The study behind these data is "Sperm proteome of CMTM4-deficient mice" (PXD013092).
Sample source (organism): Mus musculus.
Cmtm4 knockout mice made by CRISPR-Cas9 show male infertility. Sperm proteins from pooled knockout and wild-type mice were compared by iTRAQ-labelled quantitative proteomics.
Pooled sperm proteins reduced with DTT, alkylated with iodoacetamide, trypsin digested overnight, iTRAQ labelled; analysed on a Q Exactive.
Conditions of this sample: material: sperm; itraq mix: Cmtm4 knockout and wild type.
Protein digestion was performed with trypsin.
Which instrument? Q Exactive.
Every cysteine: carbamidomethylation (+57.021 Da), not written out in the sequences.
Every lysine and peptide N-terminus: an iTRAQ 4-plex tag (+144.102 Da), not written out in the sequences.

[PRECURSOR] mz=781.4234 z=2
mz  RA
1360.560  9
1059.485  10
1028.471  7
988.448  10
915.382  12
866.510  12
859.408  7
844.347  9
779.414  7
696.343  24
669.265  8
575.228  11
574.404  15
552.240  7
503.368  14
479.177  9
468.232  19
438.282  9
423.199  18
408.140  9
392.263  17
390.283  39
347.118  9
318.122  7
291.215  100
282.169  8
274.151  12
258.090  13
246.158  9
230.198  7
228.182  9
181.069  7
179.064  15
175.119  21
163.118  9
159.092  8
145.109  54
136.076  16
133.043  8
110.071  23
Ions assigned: 291.215 (y1), 390.283 (y2), 503.368 (y3), 574.404 (y4), 866.510 (y6), 282.169 (b1), 468.232 (b3), 696.343 (b5), 859.408 (b6), 988.448 (b7), 1059.485 (b8), 408.140 (int. DYE), 479.177 (int. DYEA), 110.071 (imm H), 136.076 (imm Y), 145.109 (intact tag)
Best match: HGEIDYEAIVK
P(correct): 0.99
Modified residues: only the fixed ones | Precursor error: -4.4 ppm | Explained intensity: 60% | Cleavages seen: 8 of 10 | Species: Mus musculus | Order taken from the database: G2-E3, I4-D5